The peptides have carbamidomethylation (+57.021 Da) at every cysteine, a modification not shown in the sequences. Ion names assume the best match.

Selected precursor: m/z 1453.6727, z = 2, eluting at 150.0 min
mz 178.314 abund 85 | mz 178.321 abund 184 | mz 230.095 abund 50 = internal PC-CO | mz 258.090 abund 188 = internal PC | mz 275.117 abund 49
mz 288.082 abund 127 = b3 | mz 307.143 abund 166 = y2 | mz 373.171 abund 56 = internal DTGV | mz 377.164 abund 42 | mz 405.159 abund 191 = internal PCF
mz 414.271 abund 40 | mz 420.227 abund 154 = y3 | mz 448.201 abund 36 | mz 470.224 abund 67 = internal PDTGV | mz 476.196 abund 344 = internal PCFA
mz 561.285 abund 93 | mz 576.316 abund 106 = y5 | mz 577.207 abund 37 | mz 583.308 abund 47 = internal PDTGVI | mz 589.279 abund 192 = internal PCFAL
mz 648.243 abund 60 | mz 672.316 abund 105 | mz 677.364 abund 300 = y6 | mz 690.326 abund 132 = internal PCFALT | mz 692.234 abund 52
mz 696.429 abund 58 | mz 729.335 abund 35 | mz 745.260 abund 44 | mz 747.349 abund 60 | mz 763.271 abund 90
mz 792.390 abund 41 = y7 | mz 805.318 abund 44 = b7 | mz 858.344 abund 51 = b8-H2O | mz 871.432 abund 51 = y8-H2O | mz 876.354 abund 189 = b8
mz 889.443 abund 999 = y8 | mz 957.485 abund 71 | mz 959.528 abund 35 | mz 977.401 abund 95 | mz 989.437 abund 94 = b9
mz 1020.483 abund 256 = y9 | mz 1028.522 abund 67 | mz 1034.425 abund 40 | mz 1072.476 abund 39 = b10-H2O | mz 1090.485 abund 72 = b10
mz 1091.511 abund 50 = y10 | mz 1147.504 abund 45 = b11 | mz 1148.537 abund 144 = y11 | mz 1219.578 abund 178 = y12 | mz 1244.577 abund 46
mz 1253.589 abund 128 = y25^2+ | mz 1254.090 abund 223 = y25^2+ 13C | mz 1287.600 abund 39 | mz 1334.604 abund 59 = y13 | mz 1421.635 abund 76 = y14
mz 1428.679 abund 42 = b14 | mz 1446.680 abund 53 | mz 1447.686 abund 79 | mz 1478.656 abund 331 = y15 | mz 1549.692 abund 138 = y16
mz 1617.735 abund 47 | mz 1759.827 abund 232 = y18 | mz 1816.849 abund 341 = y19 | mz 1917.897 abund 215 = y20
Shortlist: {"GDDIPCFALTGPLAGSDAGAMPDTGVICK": "99%"}
PTMs: only the fixed ones
Monoisotopic mass: 2905.3296 Da
Intensity explained: 79%
Backbone bonds with an ion: 21 of 28
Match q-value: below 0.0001
Neutral mass: 2905.331 Da
Order not fixed by the main ion series: G1-D3, P5-F7, P12-L13, G25-V26, C28-K29

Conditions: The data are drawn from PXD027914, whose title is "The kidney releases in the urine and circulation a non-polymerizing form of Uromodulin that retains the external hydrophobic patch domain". Experimental condition: organism: Homo sapiens; method: Orbitrap Fusion Lumos, trypsin digest, EThcD. The digesting enzyme was trypsin. The data were collected using HCD fragmentation.